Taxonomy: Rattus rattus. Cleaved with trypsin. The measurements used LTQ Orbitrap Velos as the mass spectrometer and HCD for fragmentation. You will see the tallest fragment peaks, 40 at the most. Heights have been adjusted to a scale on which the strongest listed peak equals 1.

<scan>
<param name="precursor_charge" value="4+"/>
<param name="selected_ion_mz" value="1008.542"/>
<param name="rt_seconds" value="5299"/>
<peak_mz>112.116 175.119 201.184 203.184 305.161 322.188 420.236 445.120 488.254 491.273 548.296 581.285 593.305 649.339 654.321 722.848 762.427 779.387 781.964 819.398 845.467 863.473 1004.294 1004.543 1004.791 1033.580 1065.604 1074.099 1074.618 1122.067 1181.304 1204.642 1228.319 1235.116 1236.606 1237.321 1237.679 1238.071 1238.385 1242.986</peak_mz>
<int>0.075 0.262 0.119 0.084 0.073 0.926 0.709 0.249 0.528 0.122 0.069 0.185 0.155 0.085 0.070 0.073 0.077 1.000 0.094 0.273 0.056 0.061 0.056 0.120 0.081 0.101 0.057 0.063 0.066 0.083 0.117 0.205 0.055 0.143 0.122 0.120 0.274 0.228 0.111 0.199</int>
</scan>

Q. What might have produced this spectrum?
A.
  (itraq8)-DAGTLTLGLLFRPEGLTSVIDLGPEADRPEAAEFR	99%

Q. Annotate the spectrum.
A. 175.12 y1 | 322.19 y2 | 593.31 y5 | 819.40 y7 | 488.25 y8++ | 581.29 y10++ | 722.85 y13++ | 779.39 y14++ | 1122.07 y21++ | 1235.12 y23++ | 1204.64 y34+++ | 420.24 b1 | 491.27 b2 | 548.30 b3 | 649.34 b4 | 762.43 b5 | 863.47 b6 | 1033.58 b8 | 781.96 b12++ | 1074.10 b18++ | 1237.68 b21++ | 1237.32 b33+++ | 305.16 y2-NH3 | 845.47 b6-H2O | 1065.60 b18-NH3++ | 1004.29 parent-NH3++++ | 1004.54 parent-NH3++++ iso1 | 1004.79 parent-NH3++++ iso2 | 1074.62 b18++ iso1

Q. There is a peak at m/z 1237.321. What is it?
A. m/z 1237.321 is b33+++: the first 33 residues (DAGTLTLGLLFRPEGLTSVIDLGPEADRPEAAE), charge 3+.

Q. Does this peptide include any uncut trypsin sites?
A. No missed cleavages.

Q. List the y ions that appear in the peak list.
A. y1, y2, y5, y7, y8, y10, y13, y14, y21, y23 and y34.